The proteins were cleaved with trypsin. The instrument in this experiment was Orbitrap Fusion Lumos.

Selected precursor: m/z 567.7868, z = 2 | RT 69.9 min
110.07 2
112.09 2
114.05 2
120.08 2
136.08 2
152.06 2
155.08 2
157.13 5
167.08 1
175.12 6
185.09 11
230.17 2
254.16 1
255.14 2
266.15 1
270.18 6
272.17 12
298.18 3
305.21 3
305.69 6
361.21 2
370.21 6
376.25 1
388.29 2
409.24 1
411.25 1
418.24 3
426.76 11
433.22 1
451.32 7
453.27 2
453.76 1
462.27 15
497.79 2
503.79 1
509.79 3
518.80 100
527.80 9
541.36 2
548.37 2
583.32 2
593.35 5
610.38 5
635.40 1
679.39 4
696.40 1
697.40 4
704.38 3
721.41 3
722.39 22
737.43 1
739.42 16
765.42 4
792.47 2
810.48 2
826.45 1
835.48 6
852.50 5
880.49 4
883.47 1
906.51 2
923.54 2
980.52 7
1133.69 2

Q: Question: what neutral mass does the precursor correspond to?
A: By the relation M = (m/z − 1.00728) × 2, M is 1133.559 Da.

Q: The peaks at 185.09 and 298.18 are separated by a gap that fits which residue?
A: The two peaks differ by 113.09; this matches leucine or isoleucine (L/I), residue mass 113.08.

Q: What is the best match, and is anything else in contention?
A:
1. [Acetyl]-AALES[Phospho]LRPR (confidence 0.99)

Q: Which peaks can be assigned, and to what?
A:
mz,ion
175.12,y1
272.17,y2
541.36,y4
114.05,b1
185.09,b2
298.18,b3
254.16,y2-H2O
255.14,y2-NH3
411.25,y3-NH3
610.38,y5-H3PO4
305.69,y5-H3PO4^2
739.42,y6-H3PO4
370.21,y6-H3PO4^2
852.50,y7-H3PO4
426.76,y7-H3PO4^2
923.54,y8-H3PO4
462.27,y8-H3PO4^2
167.08,b2-H2O
765.42,b7-H3PO4
270.18,a3
518.80,p-H3PO4^2
112.09,R-NH3 immonium